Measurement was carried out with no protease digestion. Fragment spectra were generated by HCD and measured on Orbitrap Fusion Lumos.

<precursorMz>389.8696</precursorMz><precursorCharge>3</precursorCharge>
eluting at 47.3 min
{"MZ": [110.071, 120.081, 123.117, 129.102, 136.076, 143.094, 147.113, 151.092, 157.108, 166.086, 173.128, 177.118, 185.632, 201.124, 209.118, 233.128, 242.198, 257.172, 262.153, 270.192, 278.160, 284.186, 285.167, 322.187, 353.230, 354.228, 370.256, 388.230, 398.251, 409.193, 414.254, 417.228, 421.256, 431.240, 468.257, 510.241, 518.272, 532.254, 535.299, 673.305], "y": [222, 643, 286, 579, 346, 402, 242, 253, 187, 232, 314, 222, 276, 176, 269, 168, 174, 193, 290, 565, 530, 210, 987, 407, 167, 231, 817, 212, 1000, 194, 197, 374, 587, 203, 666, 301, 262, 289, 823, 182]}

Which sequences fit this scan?
RLM(+15.99)DTNVRF, 0.99

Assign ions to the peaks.
immonium F 120.081, y1 166.086, b3²⁺ 209.118, a2 242.198, b2 270.192, y2 322.187, b3-CH4SO 353.230, b3 417.228, y3 421.256, b4-CH4SO 468.257, y4-NH3 518.272, b4 532.254, y4 535.299

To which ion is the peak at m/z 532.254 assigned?
m/z 532.254 represents b4, namely the first 4 residues (RLMD), charge 1+.

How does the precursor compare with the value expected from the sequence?
Against the calculated m/z of 389.8695, the error is +0.3 ppm.

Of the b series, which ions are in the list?
b2, b3 and b4.